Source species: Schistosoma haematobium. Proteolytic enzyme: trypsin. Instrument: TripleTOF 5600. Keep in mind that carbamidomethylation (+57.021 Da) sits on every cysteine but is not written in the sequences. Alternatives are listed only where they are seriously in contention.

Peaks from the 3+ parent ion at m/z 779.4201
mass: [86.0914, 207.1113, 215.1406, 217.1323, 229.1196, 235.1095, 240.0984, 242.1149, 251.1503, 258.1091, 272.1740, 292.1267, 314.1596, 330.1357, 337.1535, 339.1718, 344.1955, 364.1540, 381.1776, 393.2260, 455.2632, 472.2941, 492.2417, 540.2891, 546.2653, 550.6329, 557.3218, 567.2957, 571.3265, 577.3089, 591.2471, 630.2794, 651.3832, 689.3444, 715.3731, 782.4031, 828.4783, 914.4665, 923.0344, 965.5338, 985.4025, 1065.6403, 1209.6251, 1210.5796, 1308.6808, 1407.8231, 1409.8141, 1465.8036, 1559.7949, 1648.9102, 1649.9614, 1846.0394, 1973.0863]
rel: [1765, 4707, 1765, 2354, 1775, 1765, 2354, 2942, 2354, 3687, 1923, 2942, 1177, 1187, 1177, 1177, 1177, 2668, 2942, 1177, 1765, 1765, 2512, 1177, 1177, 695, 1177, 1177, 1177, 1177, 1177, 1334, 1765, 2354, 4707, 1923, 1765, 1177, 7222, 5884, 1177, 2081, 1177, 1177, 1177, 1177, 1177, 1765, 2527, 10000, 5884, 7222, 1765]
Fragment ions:
  472.2941 y_4+
  715.3731 y_7+
  828.4783 y_8+
  965.5338 y_9+
  1407.8231 y_13+
  1648.9102 y_16+
  923.0344 y_18++
  1973.0863 y_19+
  235.1095 b_2+
  364.1540 b_3+
  455.2632 y_4-NH3+
  207.1113 a_2+
  242.1149 int. PGS
  339.1718 int. PGSP
What it could be:
1. YAEQPVPGSPFVVHIGGEPSLR (0.90)
Molecular formula: C107H162N28O31; Calculated monoisotopic mass: 2335.1961 Da; Backbone bonds with an ion: 9 of 21